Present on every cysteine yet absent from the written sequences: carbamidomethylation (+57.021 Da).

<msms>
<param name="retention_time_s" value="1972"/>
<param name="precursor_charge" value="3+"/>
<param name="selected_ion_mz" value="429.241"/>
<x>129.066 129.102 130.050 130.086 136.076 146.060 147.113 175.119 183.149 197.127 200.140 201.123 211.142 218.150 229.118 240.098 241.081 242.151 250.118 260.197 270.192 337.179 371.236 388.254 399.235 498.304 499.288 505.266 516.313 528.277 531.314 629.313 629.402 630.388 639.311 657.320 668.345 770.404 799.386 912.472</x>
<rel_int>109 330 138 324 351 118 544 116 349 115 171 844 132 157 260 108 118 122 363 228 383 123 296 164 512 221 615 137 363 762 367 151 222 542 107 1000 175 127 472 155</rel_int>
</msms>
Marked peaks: 129.102 y1-H2O, 130.086 y1-NH3, 147.113 y1, 242.151 int. LQ, 260.197 y2, 270.192 b2, 371.236 a3, 388.254 y3, 399.235 b3, 498.304 y4-H2O, 499.288 y4-NH3, 516.313 y4, 528.277 b4, 629.402 y5, 639.311 b5-H2O, 657.320 b5, 770.404 b6
Proposed peptides:
1) RLEEELQQLK	very high
Intensity explained: 53%
Source protein: Cytoskeleton-associated protein 4 (Ckap4, Q8BMK4)
Position in protein: 352-361
Organism: Mus musculus
Neutral mass: 1284.701 Da

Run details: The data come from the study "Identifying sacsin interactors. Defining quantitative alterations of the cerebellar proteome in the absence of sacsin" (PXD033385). The study covers Homo sapiens and Mus musculus. Conditions of this sample: strain: C57BL/6; material: cerebellum; genotype: Sacs knockout; extract: whole tissue lysate (8 M urea); method: Orbitrap Exploris 480. Digested with trypsin. These are HCD spectra.